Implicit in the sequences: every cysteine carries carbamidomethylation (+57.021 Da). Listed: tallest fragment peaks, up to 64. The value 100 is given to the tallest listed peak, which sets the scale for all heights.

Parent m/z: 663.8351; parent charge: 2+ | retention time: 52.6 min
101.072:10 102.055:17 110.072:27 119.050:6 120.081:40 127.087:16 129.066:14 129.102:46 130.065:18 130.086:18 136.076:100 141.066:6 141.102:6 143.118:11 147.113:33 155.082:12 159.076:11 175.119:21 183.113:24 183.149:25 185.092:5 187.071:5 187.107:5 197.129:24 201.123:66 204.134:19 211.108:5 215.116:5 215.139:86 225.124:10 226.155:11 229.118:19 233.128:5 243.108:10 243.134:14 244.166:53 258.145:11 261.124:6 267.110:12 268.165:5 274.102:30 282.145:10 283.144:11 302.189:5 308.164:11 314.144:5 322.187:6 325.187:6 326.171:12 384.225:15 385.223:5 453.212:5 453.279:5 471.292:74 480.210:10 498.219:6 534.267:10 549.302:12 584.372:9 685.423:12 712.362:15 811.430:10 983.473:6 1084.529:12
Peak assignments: a1 102.055; immonium F 120.081; y1-H2O 129.102; y1-NH3 130.086; immonium Y 136.076; int TG-H2O 141.066; y1 147.113; int TG 159.076; a2 215.139; b2-H2O 225.124; y2-H2O 226.155; b2 243.134; y2 244.166; int TGD 274.102; b3-H2O 326.171; y4-H2O 384.225; b5-H2O 498.219; y5 549.302; y6 712.362; y7 811.430; y9 983.473; y10 1084.529
Likeliest peptide: ELTGDVYFGTPK (very high)
Modifications: none
Theoretical neutral mass: 1325.6503 Da
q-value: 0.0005
Protein match: Isopropylmalate dehydrogenase-like domain-containing protein (PTTT1_LOCUS8286, A0A8J9S3R3)
Taxon: Phaeodactylum tricornutum

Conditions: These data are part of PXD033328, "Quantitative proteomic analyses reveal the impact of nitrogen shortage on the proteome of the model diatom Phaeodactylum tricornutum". Sample organism: Phaeodactylum tricornutum. The sample: strain: Pt1 CCMP2561; material: cells; time: 7 days. Proteins were proteolysed with trypsin. Recorded with HCD fragmentation (instrument: Q Exactive HF).